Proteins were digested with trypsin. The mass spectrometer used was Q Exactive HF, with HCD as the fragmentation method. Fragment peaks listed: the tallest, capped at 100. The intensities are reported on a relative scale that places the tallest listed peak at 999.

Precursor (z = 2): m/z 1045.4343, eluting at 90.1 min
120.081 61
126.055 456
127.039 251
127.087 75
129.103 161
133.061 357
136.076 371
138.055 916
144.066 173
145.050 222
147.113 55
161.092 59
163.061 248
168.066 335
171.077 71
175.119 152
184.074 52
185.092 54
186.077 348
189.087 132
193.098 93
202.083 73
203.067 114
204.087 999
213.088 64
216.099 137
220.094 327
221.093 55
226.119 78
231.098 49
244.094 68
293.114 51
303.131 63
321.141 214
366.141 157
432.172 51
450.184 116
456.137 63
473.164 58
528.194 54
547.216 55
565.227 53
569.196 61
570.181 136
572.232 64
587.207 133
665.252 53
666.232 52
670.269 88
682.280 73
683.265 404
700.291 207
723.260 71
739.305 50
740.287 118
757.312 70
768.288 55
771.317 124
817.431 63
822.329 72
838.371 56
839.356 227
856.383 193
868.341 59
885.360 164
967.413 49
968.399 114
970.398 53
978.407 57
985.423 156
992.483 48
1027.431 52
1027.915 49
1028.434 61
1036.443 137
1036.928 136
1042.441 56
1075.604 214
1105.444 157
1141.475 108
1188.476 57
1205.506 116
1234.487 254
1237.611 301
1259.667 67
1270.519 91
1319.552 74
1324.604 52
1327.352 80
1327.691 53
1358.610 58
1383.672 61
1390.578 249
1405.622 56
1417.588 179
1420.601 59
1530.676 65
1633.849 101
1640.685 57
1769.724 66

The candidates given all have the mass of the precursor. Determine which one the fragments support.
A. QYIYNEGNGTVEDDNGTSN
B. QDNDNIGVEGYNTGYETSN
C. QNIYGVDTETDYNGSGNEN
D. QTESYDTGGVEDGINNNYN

B
Tally of matched b and y ions: 4 for A, 23 for B, 1 for C and 1 for D.

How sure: near certain
Interpreted peaks: 133.061 is y1, 220.094 is y2, 321.141 is y3, 450.184 is y4, 670.269 is y6, 771.317 is y7, 885.360 is y8, 1105.444 is y10, 1234.487 is y11, 1390.578 is y13, 244.094 is b2, 473.164 is b4, 587.207 is b5, 700.291 is b6, 757.312 is b7, 856.383 is b8, 985.423 is b9, 1042.441 is b10, 1205.506 is b11, 1319.552 is b12, 1420.601 is b13, 1640.685 is b15, 1769.724 is b16, 202.083 is y2-H2O, 203.067 is y2-NH3, 303.131 is y3-H2O, 432.172 is y4-H2O, 868.341 is y8-NH3, 456.137 is b4-NH3, 569.196 is b5-H2O, 570.181 is b5-NH3, 682.280 is b6-H2O, 683.265 is b6-NH3, 739.305 is b7-H2O, 740.287 is b7-NH3, 838.371 is b8-H2O, 839.356 is b8-NH3, 967.413 is b9-H2O, 968.399 is b9-NH3, 1188.476 is b11-NH3, 216.099 is a2, 1036.928 is p-NH3++, 161.092 is int. TS-CO, 171.077 is int. TS-H2O, 189.087 is int. TS, 193.098 is int. GY-CO, 213.088 is int. ET-H2O, 221.093 is int. GY, 231.098 is int. ET, 293.114 is int. YE, 136.076 is Y immonium